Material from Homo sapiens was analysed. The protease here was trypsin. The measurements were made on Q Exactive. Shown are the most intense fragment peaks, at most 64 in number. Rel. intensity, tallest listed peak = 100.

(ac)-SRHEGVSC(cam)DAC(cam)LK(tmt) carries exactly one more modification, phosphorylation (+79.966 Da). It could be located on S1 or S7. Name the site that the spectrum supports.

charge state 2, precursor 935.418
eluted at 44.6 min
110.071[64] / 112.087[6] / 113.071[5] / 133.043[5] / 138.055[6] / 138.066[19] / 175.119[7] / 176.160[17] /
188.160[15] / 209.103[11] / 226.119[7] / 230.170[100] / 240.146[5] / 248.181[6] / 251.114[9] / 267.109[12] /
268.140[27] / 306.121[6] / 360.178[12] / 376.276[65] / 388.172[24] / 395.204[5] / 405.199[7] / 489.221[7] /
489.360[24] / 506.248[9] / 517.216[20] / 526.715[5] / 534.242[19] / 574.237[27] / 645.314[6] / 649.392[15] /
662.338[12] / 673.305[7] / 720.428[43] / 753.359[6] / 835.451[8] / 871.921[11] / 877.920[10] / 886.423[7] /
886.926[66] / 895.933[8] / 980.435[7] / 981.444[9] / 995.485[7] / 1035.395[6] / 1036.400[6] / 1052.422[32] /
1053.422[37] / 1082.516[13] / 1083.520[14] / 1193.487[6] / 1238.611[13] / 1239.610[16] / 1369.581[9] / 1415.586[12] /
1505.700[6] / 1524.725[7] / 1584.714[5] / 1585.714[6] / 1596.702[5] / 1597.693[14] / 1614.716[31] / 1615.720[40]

A fit to y7 at 1082.516 and y9 at 1238.611 is obtained with S1 and not with S7. The modification sits at S1, so the peptide is (ac)-S(ph)RHEGVSC(cam)DAC(cam)LK(tmt).

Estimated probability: 99%
Identified fragments:
* 230.17 = intact tag
* 376.28 = y1
* 110.07 = immonium H
* 720.43 = y4
* 1053.42 = b9-H3PO4 isotope
* 1052.42 = b9-H3PO4
* 268.14 = b2-H3PO4
* 489.36 = y2
* 534.24 = b4-H3PO4
* 1239.61 = y9 isotope
* 649.39 = y3
* 1083.52 = y7 isotope
* 1082.52 = y7
* 1238.61 = y9
* 835.45 = y5
* 405.20 = b3-H3PO4
* 995.49 = y6
* 886.42 = precursor-H3PO4++
* 112.09 = immonium R-NH3
* 133.04 = immonium C(cam)
* 526.72 = b9-H3PO4++